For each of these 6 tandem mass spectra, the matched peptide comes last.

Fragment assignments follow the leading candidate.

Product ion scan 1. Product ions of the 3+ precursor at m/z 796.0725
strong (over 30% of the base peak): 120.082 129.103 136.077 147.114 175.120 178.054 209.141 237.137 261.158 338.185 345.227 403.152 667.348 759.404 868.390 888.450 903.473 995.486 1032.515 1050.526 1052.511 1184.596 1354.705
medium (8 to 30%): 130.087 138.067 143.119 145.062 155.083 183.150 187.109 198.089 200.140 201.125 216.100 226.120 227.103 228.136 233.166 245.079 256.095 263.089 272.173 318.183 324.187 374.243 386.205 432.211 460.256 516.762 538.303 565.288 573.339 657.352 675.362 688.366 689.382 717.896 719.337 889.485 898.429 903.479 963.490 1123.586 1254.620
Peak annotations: y1 (147.114), y2 (261.158), y3 (374.243), y6 (689.382), y12 (1354.705), b2 (237.137), b5 (538.303), b6 (675.362), b6++ (338.185), b8 (903.473), b9 (1032.515), b9++ (516.762), b10++ (565.288), y1-H2O (129.103), y1-NH3 (130.087), b6-H2O (657.352), a2 (209.141)
Leading candidate: HVLTSHIDEPPTQNQSDLLNK [99%]
Formula: C102H164N30O36
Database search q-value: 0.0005
Protein: HAUS augmin-like complex subunit 6 (HAUS6, Q7Z4H7)
Protein's organism: Homo sapiens
Residues the ladder does not order: H1-V2, L3-S5, I7-D8, P11-Q15, S16-L18

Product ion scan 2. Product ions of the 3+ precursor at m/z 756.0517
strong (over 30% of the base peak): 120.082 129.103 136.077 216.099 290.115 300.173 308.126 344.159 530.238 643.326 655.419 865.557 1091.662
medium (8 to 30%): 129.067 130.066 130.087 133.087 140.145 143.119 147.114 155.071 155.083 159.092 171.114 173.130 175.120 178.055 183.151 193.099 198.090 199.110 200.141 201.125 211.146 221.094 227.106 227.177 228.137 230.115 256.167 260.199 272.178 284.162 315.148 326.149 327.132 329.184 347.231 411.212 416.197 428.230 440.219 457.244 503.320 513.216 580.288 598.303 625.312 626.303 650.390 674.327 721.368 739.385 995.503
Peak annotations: y1 (147.114), y2 (260.199), y3 (347.231), y5 (503.320), y6 (650.390), b2 (171.114), y1-H2O (129.103), y1-NH3 (130.087), a2 (143.119), imm F (120.082), imm Y (136.077)
Leading candidate: LGLSDM(ox)NLYDHELVFGVSLK [90%]
Formula: C102H160N24O32S
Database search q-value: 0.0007
Protein: Bleomycin hydrolase (BLMH, Q13867)
Protein's organism: Homo sapiens
Residues the ladder does not order: L1-G2, L3-V14, G16-V17

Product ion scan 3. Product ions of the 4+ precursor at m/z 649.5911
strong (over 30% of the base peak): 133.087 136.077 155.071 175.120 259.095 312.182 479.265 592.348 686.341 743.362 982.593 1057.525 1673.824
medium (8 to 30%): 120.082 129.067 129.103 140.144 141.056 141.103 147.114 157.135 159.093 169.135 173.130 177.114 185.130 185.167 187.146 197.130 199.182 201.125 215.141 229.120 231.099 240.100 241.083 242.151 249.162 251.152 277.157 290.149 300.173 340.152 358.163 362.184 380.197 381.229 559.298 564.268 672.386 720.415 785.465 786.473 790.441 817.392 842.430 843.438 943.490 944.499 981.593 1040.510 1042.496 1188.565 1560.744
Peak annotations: y1 (175.120), y2 (312.182), y4 (564.268), y6 (790.441), b2 (251.152), b3 (380.197), b4 (479.265), b5 (592.348), b6 (720.415), b3-H2O (362.184)
Leading candidate: HLEVLQQQLLQEQAM(ox)LLHDHR [90%]
Formula: C112H183N35O34S
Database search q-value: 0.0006
Residues the ladder does not order: H1-L2, Q7-M15, H18-D19

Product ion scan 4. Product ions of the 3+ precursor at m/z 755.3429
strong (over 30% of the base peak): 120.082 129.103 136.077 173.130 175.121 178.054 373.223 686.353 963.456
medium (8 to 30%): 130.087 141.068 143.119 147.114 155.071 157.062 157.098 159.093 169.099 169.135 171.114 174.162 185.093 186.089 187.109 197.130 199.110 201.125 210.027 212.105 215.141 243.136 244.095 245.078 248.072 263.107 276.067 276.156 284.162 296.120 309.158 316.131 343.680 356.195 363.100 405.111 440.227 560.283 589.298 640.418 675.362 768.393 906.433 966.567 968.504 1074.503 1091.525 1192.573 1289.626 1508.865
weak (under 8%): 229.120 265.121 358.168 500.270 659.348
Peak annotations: y1 (175.121), y3 (373.223), y5 (589.298), y6 (686.353), y6++ (343.680), y8 (906.433), y9 (963.456), y10 (1091.525), y11 (1192.573), y12 (1289.626), b2 (248.072), b3 (363.100), y3-NH3 (356.195), y10-NH3 (1074.503), int(SP-CO) (157.098), int(VS-H2O) (169.099), int(PV-CO) (169.135), int(PT-CO) (171.114), int(LS-CO) (173.130), int(SP) (185.093), int(QG) (186.089), int(VS) (187.109), int(PV) (197.130), int(PT) (199.110), int(LS) (201.125), int(EL-CO) (215.141), int(EL) (243.136), int(DE) (245.078), int(C(cam)D) (276.067), int(SPV) (284.162), int(C(cam)DE) (405.111), imm Y (136.077)
Leading candidate: SC(cam)DELSPVSPTQGGYPSEPTR [99%]
Formula: C94H146N26O37S
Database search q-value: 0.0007
Protein: Protein TANC2 (TANC2, Q9HCD6)
Protein's organism: Homo sapiens
Residues the ladder does not order: S1-C2, E4-S9, G14-Y15, S17-E18, P19-T20

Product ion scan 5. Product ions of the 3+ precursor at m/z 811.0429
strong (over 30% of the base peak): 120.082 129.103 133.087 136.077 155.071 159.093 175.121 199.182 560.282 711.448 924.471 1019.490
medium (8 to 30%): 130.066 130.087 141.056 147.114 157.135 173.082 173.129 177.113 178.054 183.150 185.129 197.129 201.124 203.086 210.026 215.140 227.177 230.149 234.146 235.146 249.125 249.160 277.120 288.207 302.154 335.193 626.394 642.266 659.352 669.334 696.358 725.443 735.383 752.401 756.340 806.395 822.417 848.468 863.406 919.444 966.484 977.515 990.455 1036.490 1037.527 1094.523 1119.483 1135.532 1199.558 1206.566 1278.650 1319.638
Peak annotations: y1 (147.114), y2 (234.146), y3 (335.193), y6 (756.340), y8 (990.455), y9 (1119.483), b6 (642.266), b10 (1036.490), b11 (1199.558), y1-H2O (129.103), y1-NH3 (130.087), y3-H2O++ (159.093), imm F (120.082), imm Y (136.077)
Leading candidate: FGGEHNPPSIYLEAYEEYTSK [90%]
Formula: C111H155N25O37
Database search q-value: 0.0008
Protein: Serine/threonine-protein kinase B-raf (BRAF, P15056)
Protein's organism: Homo sapiens
Residues the ladder does not order: F1-N6, P7-I10, A14-Y15, E16-Y18

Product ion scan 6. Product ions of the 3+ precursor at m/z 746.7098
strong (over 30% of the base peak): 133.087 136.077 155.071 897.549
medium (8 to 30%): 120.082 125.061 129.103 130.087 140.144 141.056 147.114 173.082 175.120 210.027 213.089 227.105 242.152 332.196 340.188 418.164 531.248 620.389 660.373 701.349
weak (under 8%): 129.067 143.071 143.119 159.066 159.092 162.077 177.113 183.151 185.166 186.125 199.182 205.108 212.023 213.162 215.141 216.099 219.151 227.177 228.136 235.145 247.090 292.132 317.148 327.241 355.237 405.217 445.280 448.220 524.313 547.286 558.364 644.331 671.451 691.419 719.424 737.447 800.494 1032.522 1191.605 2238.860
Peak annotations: y1 (147.114), y3 (332.196), y4 (445.280), y5 (558.364), y6 (671.451), y7 (800.494), y8 (897.549), b2 (216.099), b3 (317.148), y1-H2O (129.103), y1-NH3 (130.087), int(PEI) (340.188), imm F (120.082), imm Y (136.077)
Leading candidate: TNTFC(cam)GTPDYIAPEILLGQK [90%]
Formula: C100H156N24O32S
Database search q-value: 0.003
Protein: Protein kinase C theta type (PRKCQ, Q04759)
Protein's organism: Homo sapiens
Residues the ladder does not order: T1-N2, F4-A12, G18-Q19

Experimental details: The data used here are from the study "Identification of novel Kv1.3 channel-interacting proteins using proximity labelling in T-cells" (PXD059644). Sample species: Homo sapiens. Proteins were subjected to digestion with trypsin. For these measurements the instrument was Q Exactive. Processing: isotope clusters collapsed and converted to charge 1; other peaks left as measured.